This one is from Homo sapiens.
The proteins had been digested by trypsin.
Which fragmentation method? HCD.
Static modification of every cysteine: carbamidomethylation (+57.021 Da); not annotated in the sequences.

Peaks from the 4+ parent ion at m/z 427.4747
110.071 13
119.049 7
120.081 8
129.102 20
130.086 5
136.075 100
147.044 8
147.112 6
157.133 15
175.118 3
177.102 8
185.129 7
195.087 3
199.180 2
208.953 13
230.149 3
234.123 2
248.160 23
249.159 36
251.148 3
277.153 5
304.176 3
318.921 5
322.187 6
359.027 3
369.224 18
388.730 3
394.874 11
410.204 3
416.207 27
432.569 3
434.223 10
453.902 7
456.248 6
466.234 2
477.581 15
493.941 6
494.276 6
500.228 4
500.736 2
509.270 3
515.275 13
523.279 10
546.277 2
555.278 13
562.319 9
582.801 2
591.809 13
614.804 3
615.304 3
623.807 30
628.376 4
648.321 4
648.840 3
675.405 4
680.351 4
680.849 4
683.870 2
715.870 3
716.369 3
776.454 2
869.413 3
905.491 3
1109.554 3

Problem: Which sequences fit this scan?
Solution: YLAIHGM[Oxidation]ETLKGETK
ID confidence: high, 99%
Lower-ranked matches: none found

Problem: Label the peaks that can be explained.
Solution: Imm-Y = 136.075, a(2) = 249.159, y(11)²⁺ = 623.807, y(11)³⁺ = 416.207, y(2) = 248.160, y(1)-H2O = 129.102, internal LA-CO = 157.133, y(13)³⁺ = 477.581, y(10)²⁺ = 555.278, Imm-H = 110.071, y(14)³⁺ = 515.275, y(11)-CH4SO²⁺ = 591.809, y(4) = 434.223, y(10)-CH4SO²⁺ = 523.279, y(5) = 562.319, internal LA = 185.129, y(12)³⁺ = 453.902, y(1) = 147.112, internal AIH = 322.187, y(1)-NH3 = 130.086, b(2) = 277.153, y(6) = 675.405, y(12)²⁺ iso1 = 680.849, y(12)²⁺ = 680.351, internal IH = 251.148, y(11)-H2O²⁺ iso1 = 615.304, y(13)²⁺ iso1 = 716.369, y(2)-H2O = 230.149, y(13)²⁺ = 715.870, y(10) = 1109.554, y(11)-H2O²⁺ = 614.804, internal HG = 195.087, y(7)²⁺ = 388.730, y(8) = 905.491, y(10)-H2O²⁺ = 546.277, y(7) = 776.454, y(13)-CH4SO²⁺ = 683.870

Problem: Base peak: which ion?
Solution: For m/z 136.075, the assignment is Imm-Y: the immonium ion of tyrosine.